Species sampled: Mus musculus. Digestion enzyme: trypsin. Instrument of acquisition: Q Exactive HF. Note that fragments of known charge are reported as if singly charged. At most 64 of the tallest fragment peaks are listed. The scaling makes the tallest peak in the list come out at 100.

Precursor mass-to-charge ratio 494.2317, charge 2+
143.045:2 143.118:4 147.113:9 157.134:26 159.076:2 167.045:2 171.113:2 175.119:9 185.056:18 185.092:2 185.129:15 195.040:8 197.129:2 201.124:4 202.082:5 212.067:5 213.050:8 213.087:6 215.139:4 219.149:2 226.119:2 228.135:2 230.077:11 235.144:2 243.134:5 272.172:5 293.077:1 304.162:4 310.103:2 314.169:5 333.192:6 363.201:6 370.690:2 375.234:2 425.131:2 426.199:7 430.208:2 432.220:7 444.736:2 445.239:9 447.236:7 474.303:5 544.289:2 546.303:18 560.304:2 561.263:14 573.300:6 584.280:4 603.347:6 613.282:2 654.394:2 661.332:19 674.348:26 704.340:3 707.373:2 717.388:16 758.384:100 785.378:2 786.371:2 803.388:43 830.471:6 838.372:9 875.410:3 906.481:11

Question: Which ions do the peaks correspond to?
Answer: y6 at 758.384; y5 at 661.332; y4 at 546.303; b2 at 230.077; y1 at 147.113; b2-NH3 at 213.050; internal NPDV at 426.199; y3 at 447.236; y2 at 333.192; a2 at 202.082; b2-H2O at 212.067; b4-NH3 at 425.131; y3-NH3 at 430.208; y6-H2O++ at 370.690; b3-NH3 at 310.103

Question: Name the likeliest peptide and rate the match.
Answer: DNPDVNWK (prob. 0.99)

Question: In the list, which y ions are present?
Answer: y1, y2, y3, y4, y5 and y6.

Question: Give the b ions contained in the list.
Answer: b2.

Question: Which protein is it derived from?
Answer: DnaJ heat shock protein family (Hsp40) member C13 (Dnajc13, D4AFX7), residues 1960 to 1967.

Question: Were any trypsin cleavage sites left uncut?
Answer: None were missed.